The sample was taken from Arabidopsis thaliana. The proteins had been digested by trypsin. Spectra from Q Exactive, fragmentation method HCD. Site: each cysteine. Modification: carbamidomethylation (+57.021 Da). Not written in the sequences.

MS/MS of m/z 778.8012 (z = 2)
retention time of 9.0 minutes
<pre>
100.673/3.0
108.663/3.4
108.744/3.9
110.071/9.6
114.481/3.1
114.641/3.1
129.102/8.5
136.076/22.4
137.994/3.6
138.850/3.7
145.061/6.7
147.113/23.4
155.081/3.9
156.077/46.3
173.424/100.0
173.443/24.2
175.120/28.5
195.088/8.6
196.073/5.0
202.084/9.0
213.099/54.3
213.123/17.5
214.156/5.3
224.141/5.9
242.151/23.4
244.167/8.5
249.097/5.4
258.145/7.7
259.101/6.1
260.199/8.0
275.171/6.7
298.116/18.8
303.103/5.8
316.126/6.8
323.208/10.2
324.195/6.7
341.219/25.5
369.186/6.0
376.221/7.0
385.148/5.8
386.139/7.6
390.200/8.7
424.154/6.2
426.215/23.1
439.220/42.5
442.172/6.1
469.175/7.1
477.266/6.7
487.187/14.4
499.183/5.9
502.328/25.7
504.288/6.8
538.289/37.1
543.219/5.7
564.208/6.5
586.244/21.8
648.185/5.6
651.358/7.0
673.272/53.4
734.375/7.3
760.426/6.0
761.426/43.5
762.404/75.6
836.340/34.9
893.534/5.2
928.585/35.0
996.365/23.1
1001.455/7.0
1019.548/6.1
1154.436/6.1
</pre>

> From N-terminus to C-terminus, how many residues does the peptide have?
A total of 17 residues.

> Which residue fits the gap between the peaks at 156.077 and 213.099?
Gap: 57.022 | Match: glycine (G) | Residue mass: 57.021

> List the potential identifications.
SGGGGSGTCYSCGGVGH
Probability: 99%

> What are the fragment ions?
y1 156.077
y2 213.099
y4 369.186
y5 426.215
y6 586.244
y7 673.272
y8 836.340
y9 996.365
y11 1154.436
b2 145.061
b3 202.084
b4 259.101
b5 316.126
y2-H2O 195.088
b5-H2O 298.116
b6-H2O 385.148
b7-H2O 442.172
b8-H2O 543.219
imm H 110.071
imm Y 136.076

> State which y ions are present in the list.
y1, y2, y4, y5, y6, y7, y8, y9 and y11.